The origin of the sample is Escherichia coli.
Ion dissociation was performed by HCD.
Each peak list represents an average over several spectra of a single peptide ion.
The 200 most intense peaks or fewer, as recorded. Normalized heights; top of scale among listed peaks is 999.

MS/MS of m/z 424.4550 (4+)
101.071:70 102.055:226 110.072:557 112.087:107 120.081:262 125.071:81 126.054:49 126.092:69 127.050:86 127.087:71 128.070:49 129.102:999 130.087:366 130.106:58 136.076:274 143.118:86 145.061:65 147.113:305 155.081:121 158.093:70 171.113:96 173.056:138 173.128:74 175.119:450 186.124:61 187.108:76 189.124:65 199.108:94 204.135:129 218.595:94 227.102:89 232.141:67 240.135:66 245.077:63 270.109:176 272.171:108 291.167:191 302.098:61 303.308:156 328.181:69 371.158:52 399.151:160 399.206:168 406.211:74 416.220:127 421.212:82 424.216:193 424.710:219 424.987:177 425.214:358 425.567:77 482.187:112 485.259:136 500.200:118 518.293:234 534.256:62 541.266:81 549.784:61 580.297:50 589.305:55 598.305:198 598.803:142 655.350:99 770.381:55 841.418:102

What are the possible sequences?
PGDETPEKADHGGISGK
Reliability: 99%

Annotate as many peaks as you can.
102.055 imm E, 110.072 imm H, 127.050 int. SG-H2O, 127.087 a(2), 129.102 y(1)-H2O, 130.087 y(1)-NH3, 130.106 y(1)-H2O isotope, 143.118 int. GI-CO, 145.061 int. SG, 147.113 y(1), 155.081 b(2), 171.113 int. GI, 173.056 int. GD, 186.124 y(2)-H2O, 187.108 y(2)-NH3, 199.108 int. TP, 204.135 y(2), 227.102 int. PE, 245.077 int. DE, 270.109 b(3), 291.167 y(3), 302.098 int. GDE, 328.181 y(7)++, 371.158 a(4), 399.151 b(4), 399.206 y(12)+++, 421.212 y(9)++, 482.187 b(5)-H2O, 485.259 y(10)++, 500.200 b(5), 518.293 y(6), 541.266 y(11)-NH3++, 549.784 y(11)++, 589.305 y(12)-H2O++, 598.305 y(12)++, 598.803 y(12)++ isotope, 655.350 y(7), 770.381 y(8), 841.418 y(9)